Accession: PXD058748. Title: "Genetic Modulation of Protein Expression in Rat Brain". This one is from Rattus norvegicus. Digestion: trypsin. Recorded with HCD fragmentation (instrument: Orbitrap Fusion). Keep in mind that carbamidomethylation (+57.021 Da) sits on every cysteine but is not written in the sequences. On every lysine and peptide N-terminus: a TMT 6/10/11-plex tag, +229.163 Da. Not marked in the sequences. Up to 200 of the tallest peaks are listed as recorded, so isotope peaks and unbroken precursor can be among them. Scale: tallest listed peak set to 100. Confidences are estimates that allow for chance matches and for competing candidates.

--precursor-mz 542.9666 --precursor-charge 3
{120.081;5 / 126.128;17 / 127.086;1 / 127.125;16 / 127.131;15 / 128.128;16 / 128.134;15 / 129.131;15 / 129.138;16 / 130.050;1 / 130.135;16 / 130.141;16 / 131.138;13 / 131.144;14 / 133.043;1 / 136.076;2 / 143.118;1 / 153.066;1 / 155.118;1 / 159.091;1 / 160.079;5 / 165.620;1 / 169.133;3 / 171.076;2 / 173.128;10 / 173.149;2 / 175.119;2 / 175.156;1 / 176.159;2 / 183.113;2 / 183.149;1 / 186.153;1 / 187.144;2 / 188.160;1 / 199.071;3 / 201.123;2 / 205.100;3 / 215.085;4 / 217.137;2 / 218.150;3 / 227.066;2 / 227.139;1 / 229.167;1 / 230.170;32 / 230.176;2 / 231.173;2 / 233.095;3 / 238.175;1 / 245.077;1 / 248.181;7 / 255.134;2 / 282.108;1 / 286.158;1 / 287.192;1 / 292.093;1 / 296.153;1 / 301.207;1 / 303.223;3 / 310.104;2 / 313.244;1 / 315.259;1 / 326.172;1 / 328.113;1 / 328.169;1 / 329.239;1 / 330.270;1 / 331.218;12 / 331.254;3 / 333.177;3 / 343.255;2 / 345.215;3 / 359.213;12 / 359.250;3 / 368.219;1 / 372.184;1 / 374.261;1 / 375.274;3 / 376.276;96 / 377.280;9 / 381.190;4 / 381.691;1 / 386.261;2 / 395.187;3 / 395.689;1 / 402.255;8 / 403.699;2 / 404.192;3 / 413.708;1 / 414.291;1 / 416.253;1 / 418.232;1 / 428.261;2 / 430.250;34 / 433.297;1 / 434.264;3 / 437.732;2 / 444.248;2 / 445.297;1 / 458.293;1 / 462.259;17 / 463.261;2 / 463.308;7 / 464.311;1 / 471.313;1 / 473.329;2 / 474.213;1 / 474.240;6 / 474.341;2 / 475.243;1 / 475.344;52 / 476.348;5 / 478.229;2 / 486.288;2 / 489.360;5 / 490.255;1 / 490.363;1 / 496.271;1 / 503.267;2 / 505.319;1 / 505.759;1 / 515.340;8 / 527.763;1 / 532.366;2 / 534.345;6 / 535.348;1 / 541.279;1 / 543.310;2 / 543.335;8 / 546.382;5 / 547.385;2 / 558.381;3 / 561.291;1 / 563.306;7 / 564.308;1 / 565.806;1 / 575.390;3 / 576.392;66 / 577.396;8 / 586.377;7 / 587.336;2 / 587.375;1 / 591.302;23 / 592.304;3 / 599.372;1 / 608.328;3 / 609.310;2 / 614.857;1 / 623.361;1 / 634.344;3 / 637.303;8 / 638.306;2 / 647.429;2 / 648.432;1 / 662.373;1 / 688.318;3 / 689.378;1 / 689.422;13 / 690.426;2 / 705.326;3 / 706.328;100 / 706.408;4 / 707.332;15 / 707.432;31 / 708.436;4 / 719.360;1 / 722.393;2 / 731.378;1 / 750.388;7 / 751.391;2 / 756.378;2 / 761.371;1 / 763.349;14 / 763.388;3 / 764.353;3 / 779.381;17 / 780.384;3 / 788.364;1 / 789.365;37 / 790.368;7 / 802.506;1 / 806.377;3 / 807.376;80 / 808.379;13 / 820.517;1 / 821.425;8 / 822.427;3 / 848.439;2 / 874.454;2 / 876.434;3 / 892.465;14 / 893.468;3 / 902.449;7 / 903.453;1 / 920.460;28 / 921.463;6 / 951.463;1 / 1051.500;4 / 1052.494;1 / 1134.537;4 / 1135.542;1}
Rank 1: TMEDTLMTVK
Assignment confidence: 0.99
Modifications: only the fixed ones
Monoisotopic mass: 1625.8774 Da
Share of listed intensity explained: 73%
Bonds covered: 9 of 9
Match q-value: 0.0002
Stretches of unproven order: none
Peak identities: y1 376.28, y2 475.34, y2++ 238.18, y3 576.39, y4 707.43, y5 820.52, b1 331.22, b2 462.26, b3 591.30, b4 706.33, b5 807.38, b6 920.46, b7 1051.50, y1-NH3 359.25, y3-H2O 558.38, y4-H2O 689.42, y4-H2O++ 345.22, y5-H2O 802.51, b2-H2O 444.25, b4-H2O 688.32, b5-H2O 789.37, b6-H2O 902.45, b8-H2O 1134.54, a1 303.22, a2 434.26, a3 563.31, a5 779.38, a6 892.47, internal TV-CO 173.13, internal TV-H2O 183.11, internal TV 201.12, internal MT-CO 205.10, internal MT-H2O 215.09, internal ED-H2O 227.07, internal MT 233.10, internal ED 245.08, tag ion 230.17, tag reporter 126.13, tag reporter 127.13, tag reporter 127.13, tag reporter 128.13, tag reporter 128.13, tag reporter 129.13, tag reporter 129.14, tag reporter 130.14, tag reporter 130.14, tag reporter 131.14, tag reporter 131.14, tag ion M+1 231.17, y1 M+1 377.28, b2 M+1 463.26, y2 M+1 476.35, a3 M+1 564.31, y3 M+1 577.40, b3 M+1 592.30, y4-H2O M+1 690.43, b4 M+1 707.33, y4 M+1 708.44, a5 M+1 780.38, b5-H2O M+1 790.37, b5 M+1 808.38, a6 M+1 893.47, b6-H2O M+1 903.45, b6 M+1 921.46, b7 M+1 1052.49, b8-H2O M+1 1135.54